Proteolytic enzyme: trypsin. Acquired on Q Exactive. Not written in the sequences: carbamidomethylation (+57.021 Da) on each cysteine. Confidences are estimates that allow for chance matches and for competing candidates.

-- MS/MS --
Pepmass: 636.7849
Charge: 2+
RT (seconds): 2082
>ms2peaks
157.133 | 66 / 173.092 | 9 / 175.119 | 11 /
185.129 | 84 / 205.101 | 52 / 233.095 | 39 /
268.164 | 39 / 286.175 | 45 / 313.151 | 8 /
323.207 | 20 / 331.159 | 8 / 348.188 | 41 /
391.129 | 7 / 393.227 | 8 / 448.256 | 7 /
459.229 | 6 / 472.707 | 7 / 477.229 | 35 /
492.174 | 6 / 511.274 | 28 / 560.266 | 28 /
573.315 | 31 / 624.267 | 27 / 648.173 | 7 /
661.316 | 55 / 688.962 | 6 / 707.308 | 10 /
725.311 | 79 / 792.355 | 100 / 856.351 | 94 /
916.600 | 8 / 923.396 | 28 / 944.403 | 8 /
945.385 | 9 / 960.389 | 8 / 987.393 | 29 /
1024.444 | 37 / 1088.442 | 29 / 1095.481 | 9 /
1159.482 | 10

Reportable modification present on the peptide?
Yes, list oxidation on M7.

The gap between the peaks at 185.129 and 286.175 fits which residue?
Measured gap 101.046 versus residue mass 101.048: a match to threonine (T).

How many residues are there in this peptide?
A total of 11 residues.

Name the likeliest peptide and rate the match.
IATMMTM[+15.9949]ENSK (very strong, 99%)

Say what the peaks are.
mz,ion
157.133,a2
173.092,AT internal
185.129,b2
205.101,TM-CO internal
233.095,TM internal
268.164,b3-H2O
286.175,b3
331.159,y3-NH3
348.188,y3
391.129,M[+15.9949]EN internal
477.229,y4
492.174,TM[+15.9949]EN internal
560.266,y5-CH4SO
624.267,y5
661.316,y6-CH4SO
707.308,y6-H2O
725.311,y6
792.355,y7-CH4SO
856.351,y7
923.396,y8-CH4SO
987.393,y8
1024.444,y9-CH4SO
1088.442,y9
1095.481,y10-CH4SO
1159.482,y10

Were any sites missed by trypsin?
Missed cleavages: none.

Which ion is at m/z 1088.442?
Peak at m/z 1088.442, assigned y9: the last 9 residues (TMMTMENSK), charge 1+.

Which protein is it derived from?
Apolipoprotein B-100 (LOC106571178, A0A1S3M854), residues 2043 to 2053.